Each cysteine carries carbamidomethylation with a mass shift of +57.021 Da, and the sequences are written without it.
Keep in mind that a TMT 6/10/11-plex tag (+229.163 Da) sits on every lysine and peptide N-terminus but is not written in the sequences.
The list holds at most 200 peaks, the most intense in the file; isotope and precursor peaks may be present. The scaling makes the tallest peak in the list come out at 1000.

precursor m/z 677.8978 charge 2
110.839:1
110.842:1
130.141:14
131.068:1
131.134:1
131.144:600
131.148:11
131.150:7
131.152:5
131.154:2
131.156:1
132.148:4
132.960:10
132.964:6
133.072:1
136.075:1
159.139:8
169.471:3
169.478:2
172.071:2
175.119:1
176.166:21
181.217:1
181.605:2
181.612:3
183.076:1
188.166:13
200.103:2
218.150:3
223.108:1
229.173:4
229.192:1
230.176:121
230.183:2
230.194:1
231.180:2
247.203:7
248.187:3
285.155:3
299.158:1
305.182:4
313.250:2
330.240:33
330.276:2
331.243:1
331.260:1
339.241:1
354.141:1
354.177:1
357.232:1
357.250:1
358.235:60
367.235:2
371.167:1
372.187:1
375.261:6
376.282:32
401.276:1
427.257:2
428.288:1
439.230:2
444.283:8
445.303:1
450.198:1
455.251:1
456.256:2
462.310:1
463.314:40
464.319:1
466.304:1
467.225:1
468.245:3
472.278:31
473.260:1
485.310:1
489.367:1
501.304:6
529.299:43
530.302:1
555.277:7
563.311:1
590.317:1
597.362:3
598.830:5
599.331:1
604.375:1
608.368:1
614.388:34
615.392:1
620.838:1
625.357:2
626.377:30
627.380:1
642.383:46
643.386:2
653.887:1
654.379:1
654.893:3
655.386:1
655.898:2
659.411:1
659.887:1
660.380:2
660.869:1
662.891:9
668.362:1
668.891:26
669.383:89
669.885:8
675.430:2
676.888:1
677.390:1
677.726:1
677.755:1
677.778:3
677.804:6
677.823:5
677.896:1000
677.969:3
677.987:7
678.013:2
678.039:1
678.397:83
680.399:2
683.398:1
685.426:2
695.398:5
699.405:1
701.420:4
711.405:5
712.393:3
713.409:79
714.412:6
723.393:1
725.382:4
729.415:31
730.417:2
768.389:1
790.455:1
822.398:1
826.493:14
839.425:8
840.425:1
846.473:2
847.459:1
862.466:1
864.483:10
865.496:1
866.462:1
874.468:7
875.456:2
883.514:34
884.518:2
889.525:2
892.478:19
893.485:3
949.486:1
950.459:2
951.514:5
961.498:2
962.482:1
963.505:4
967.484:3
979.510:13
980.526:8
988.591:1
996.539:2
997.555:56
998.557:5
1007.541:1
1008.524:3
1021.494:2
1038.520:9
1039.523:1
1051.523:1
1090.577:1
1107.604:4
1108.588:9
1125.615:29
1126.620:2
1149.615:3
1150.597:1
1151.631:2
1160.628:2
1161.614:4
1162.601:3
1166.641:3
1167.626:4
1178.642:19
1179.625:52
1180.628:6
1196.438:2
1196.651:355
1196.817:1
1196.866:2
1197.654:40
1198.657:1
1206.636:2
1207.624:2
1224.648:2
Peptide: QNGISYSK
Assignment confidence: very high
Chemical formula: C54[13C]8H101N13[15N]2O18
Calculated mass: 1353.7658 Da
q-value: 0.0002
Protein match: Large ribosomal subunit protein bL20 (rplT, P0A7L5)
Species: Escherichia coli
Fragment annotation:
mz,ion
130.141,reporter
131.134,reporter
131.144,reporter
131.148,reporter
131.150,reporter
131.152,reporter
136.075,imm. Y
172.071,internal-NG
285.155,internal-NGI
330.240,a1
331.243,a1 iso1
358.235,b1
376.282,y1
444.283,a2
445.303,y2-H2O
455.251,b2-NH3
463.314,y2
464.319,y2 iso1
472.278,b2
501.304,a3
529.299,b3
530.302,b3 iso1
608.368,y3-H2O
614.388,a4
615.392,a4 iso1
625.357,b4-NH3
626.377,y3
627.380,y3 iso1
642.383,b4
643.386,b4 iso1
668.891,precursor-H2O++
669.383,precursor-NH3++
669.885,precursor-NH3++ iso1
677.896,precursor++
695.398,y4-H2O
701.420,a5
711.405,b5-H2O
712.393,b5-NH3
713.409,y4
714.412,y4 iso1
729.415,b5
730.417,b5 iso1
826.493,y5
864.483,a6
874.468,b6-H2O
875.456,b6-NH3
883.514,y6
884.518,y6 iso1
892.478,b6
893.485,b6 iso1
951.514,a7
961.498,b7-H2O
962.482,b7-NH3
979.510,b7
980.526,y7-NH3
997.555,y7
998.557,y7 iso1

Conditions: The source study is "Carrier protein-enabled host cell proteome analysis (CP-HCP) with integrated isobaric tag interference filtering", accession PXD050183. The sample was taken from Escherichia coli. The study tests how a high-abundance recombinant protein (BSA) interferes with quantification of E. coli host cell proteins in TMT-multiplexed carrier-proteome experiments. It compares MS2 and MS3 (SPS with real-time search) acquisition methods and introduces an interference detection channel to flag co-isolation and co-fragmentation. Sample details: strain: DH5-alpha; material: cell lysate digest; medium: LB broth. The enzyme used for digestion was trypsin. The peptide ions were fragmented by HCD; the mass spectrometer was Orbitrap Fusion.